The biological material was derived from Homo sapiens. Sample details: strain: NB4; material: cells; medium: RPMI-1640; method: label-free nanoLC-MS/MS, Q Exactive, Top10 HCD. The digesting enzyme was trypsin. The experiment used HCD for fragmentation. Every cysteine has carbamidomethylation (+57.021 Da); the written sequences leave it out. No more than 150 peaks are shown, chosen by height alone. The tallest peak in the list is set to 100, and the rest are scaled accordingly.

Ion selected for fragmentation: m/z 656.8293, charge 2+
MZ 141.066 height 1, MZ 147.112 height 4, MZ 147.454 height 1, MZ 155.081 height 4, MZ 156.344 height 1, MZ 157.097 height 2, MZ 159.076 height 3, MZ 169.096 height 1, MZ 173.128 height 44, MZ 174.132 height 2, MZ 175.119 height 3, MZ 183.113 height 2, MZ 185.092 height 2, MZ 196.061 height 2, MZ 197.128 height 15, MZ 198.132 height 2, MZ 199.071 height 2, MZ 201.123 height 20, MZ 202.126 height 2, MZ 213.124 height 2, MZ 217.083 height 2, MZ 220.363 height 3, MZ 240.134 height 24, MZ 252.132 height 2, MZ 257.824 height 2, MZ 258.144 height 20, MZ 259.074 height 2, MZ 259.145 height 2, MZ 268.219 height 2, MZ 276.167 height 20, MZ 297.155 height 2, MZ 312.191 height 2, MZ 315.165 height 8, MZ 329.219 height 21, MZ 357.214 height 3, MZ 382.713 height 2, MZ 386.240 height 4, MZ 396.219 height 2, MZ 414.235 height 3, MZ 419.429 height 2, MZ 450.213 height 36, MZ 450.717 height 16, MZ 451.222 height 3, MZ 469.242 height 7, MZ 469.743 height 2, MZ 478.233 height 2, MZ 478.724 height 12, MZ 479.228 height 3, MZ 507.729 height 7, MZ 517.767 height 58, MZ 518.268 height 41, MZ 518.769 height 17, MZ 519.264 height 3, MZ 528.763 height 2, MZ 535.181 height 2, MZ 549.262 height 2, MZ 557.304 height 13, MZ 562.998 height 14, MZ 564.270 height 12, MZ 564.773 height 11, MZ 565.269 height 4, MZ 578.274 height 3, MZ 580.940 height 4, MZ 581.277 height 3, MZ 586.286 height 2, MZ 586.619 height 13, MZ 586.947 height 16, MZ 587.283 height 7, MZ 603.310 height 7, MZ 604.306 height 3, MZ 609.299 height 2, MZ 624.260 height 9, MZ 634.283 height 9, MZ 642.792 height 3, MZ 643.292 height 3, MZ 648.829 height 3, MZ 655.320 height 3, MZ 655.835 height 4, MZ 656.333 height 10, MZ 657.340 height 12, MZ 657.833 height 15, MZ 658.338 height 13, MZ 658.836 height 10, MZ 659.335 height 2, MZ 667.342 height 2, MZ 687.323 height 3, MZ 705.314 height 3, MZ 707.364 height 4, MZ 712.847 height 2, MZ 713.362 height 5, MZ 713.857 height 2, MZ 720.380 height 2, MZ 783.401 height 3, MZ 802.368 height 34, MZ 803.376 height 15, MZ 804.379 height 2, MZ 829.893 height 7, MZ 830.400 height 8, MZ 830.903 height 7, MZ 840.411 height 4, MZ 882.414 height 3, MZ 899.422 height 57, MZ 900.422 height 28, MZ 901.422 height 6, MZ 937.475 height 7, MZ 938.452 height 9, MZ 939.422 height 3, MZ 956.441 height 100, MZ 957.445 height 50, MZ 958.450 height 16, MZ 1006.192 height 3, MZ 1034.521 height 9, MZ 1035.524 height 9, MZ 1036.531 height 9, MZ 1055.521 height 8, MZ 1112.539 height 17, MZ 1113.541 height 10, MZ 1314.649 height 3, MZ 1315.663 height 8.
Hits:
- VTGVGPPANEDTR - high
Modified residues: none
Molecular formula: C54H89N17O21
Mass error: +1.6 ppm
Bond coverage: 9 of 12
Source protein: snRNA-activating protein complex subunit 4 (SNAPC4, Q5SXM2)
Protein's organism: Homo sapiens
Observed mass: 1311.644 Da
Order taken from the database: V1-T2, N9-D11
Fragment matches: 175.12 = y1 | 276.17 = y2 | 634.28 = y5 | 705.31 = y6 | 802.37 = y7 | 899.42 = y8 | 450.21 = y8²⁺ | 956.44 = y9 | 478.72 = y9²⁺ | 1112.54 = y11 | 201.12 = b2 | 258.14 = b3 | 357.21 = b4 | 414.24 = b5 | 939.42 = y9-NH3 | 183.11 = b2-H2O | 240.13 = b3-H2O | 173.13 = a2 | 329.22 = a4 | 386.24 = a5 | 141.07 = internal TG-H2O | 155.08 = internal GP | 157.10 = internal GV | 159.08 = internal TG | 169.10 = internal PA | 199.07 = internal DT-H2O | 217.08 = internal DT | 252.13 = internal GPP | 315.17 = internal TGVG | 624.26 = internal PPANED | 174.13 = a2 iso1 | 202.13 = b2 iso1 | 259.15 = b3 iso1 | 450.72 = y8²⁺ iso1 | 451.22 = y8²⁺ iso2 | 479.23 = y9²⁺ iso1 | 803.38 = y7 iso1 | 804.38 = y7 iso2 | 900.42 = y8 iso1 | 901.42 = y8 iso2 | 957.45 = y9 iso1 | 958.45 = y9 iso2 | 1113.54 = y11 iso1